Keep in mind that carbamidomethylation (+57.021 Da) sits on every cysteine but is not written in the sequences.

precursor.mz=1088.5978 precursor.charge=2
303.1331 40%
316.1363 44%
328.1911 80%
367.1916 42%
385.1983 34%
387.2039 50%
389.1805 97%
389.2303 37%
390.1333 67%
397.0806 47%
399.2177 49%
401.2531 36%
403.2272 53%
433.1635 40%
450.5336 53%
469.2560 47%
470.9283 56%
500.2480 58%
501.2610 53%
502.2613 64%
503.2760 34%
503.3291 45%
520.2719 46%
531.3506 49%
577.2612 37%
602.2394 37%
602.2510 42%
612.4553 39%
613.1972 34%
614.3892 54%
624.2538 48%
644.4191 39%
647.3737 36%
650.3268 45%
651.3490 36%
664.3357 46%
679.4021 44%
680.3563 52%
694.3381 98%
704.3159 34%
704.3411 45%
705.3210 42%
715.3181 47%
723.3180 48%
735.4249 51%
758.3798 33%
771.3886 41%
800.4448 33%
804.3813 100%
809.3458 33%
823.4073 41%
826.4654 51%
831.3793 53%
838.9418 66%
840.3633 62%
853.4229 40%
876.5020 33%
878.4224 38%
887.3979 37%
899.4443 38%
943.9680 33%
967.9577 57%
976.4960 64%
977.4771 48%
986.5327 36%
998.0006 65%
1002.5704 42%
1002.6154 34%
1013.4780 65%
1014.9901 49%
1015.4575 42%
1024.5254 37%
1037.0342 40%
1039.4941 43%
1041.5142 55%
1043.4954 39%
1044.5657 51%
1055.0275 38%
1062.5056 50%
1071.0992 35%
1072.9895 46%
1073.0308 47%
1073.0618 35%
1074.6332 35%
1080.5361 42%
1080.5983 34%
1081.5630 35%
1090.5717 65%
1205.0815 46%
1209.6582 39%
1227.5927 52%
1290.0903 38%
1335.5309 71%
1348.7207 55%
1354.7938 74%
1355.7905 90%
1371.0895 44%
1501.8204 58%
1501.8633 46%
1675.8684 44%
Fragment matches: 531.3506 y_5, 1354.7938 y_13, 1501.8633 y_14, 804.3813 b_8-H2O, 1355.7905 y_13 isotope
Peptide call: VVSSQSSFPLAAEQTIISALK, probability 0.90
Formula: C97H162N24O32 | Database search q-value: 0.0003 | Source protein: Conserved oligomeric Golgi complex subunit 5 (COG5, Q9UP83) | Position in protein: 594-614 | Species: Homo sapiens

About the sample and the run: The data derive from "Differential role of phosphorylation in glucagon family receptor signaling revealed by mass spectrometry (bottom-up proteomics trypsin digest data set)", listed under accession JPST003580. Sample source (organism): Homo sapiens. The sample: strain: FreeStyle 293-F; material: cells; treatment: vehicle (DMSO); time: 10 min. Enzyme: trypsin.